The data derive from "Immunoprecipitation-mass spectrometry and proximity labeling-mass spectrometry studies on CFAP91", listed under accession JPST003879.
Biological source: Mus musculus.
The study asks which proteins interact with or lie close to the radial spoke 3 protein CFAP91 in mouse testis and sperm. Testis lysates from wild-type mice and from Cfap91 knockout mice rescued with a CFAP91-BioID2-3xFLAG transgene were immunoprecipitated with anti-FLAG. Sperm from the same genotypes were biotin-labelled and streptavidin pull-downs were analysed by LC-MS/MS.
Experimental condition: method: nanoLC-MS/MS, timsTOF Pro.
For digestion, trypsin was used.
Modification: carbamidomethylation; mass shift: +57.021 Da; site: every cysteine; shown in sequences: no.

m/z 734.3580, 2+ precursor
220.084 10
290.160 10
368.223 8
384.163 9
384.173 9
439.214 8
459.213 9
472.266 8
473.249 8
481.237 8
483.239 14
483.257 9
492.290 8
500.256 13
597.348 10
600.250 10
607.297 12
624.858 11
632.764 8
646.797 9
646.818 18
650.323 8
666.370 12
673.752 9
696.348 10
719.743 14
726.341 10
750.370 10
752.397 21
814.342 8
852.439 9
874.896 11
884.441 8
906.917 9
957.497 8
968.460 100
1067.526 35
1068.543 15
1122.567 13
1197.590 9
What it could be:
- SANQVSESFTELR, probability 90%
PTMs: none | Residues the ladder does not order: S1-Q4, S6-E7, S8-R13
Peak labels:
| m/z | ion |
|---|---|
| 752.397 | y6 |
| 968.460 | y8 |
| 1067.526 | y9 |
| 500.256 | b5 |
| 646.818 | y11-17^2 |